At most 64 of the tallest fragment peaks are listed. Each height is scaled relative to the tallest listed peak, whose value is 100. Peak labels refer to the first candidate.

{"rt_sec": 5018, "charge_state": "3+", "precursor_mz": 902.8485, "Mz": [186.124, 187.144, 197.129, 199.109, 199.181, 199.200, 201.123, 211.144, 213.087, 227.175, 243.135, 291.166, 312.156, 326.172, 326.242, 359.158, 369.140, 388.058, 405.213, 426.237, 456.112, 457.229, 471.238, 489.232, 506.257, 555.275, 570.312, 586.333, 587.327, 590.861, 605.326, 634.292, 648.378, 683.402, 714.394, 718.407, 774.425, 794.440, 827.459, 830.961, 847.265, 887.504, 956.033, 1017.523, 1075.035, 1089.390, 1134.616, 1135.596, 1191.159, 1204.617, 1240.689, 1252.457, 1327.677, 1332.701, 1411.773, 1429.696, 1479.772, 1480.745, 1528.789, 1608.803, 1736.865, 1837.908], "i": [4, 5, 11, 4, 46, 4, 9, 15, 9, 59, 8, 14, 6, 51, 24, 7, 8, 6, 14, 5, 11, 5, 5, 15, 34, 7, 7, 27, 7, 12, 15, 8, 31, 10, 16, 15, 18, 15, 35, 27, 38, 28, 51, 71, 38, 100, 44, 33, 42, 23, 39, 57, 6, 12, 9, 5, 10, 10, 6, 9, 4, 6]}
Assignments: y11²⁺ 590.861; y12²⁺ +D 648.378; y14²⁺ +HD 774.425; y15²⁺ +L 830.961; y16²⁺ +L 887.504; y17²⁺ +H 956.033; y20²⁺ +DEI 1134.616; y21²⁺ +L 1191.159; y21³⁺ 794.440; y22²⁺ +V 1240.689; y22³⁺ 827.459; b2 +LI 227.175; b3 +V 326.242; b6 +LDE 683.402; b12 1411.773; a2 199.181; int(VLDE) 457.229
Top hit: LIVLDEIHLLHDDRGPVLEALVAR
How sure: fairly high
Mods: none | Theoretical neutral mass: 2705.5228 Da | Bond coverage: 10 of 23 | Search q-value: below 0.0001 | Taxon: Mus musculus | Observed mass: 2705.524 Da

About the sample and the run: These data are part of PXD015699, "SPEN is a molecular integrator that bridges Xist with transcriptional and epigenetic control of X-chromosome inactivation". Sample: Mus musculus. Cleaved with trypsin. The fragmentation method was HCD, and the measurements were made on Q Exactive HF-X.